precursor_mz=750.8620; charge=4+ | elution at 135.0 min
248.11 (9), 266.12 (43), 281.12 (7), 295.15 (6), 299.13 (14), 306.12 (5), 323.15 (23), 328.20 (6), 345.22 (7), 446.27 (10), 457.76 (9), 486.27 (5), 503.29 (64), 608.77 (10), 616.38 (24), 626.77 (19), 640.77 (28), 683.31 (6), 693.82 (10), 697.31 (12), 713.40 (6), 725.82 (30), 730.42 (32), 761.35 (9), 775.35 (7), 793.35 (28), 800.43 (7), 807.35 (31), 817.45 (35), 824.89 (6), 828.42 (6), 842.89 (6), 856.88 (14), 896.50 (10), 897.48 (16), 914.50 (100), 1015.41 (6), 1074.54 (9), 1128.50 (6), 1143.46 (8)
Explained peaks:
345.22 → y3
446.27 → y4
503.29 → y5
616.38 → y6
730.42 → y7
817.45 → y8
914.50 → y9
457.76 → y9++
1074.54 → y10
323.15 → b3
1143.46 → b9
640.77 → b10++
697.31 → b11++
725.82 → b12++
807.35 → b13++
856.88 → b14++
328.20 → y3-NH3
486.27 → y5-NH3
713.40 → y7-NH3
800.43 → y8-NH3
896.50 → y9-H2O
897.48 → y9-NH3
295.15 → a3
281.12 → internal PSN-H2O
299.13 → internal PSN
Assignment: (+57.02)-AGHPFM(+15.99)WNEHLGYVLTC(+57.02)PSNLGTGLR
Estimated probability: 40%
Alternative assignments: AGH(+57.02)PFM(+15.99)WNEHLGYVLTC(+57.02)PSNLGTGLR, 15%; AGHPFM(+15.99)WNE(+57.02)HLGYVLTC(+57.02)PSNLGTGLR, 5%
The peaks do not settle the modification site.

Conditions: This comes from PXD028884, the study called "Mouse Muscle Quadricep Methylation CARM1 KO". Taxon: Mus musculus. Experimental condition: material: quadriceps muscle; genotype: CARM1 muscle knockout; extract: monomethyl arginine immunoaffinity enrichment. Proteolysis: trypsin. Instrument and fragmentation method: Q Exactive HF, HCD.